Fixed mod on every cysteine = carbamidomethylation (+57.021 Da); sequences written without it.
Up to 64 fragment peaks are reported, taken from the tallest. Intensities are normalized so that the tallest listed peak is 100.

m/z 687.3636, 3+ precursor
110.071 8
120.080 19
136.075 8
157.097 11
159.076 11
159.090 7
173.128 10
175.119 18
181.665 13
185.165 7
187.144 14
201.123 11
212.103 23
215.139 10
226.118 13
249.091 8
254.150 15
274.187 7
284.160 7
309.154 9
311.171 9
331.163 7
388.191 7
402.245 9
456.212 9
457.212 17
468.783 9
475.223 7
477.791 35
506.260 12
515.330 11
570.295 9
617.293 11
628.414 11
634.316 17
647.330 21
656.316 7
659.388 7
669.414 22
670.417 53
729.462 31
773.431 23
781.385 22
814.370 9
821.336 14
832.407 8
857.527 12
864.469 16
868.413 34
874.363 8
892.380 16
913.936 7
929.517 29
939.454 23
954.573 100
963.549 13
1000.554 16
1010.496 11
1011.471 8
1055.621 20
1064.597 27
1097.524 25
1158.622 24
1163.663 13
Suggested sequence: M[Oxidation]TTQDVEAITPQTLINIR
How sure: 99%
Modifications: oxidation on M1
Theoretical neutral mass: 2059.0620 Da
Mass error: +3.4 ppm
Share of listed intensity explained: 30%
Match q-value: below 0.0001
Source protein: DNA-directed RNA polymerase subunit beta (rpoB, P9WGY9)
Residues: 404-421
Taxon: Mycobacterium tuberculosis
Neutral mass: 2059.069 Da
Peak labels: 954.573 y8; 477.791 y8²⁺; 729.462 y6; 1055.621 y9; 175.119 y1; 892.380 b8; 821.336 b7; 857.527 y7; 515.330 y4; 628.414 y5; 402.245 y3; 468.783 y8-H2O²⁺; 249.091 b2; 874.363 b8-H2O; 331.163 internal TTQ

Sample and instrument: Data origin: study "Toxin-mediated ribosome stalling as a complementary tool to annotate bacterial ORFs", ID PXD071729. organism=Mycobacterium tuberculosis H37Rv. Cultures induced with anhydrotetracycline 36 h, labelled with azidohomoalanine 12 h; newly synthesized proteins captured on alkyne click-chemistry resin, on-column trypsin digestion; label-free LC-MS/MS on Orbitrap Eclipse. The digesting enzyme was trypsin. For these measurements the instrument was Orbitrap Eclipse.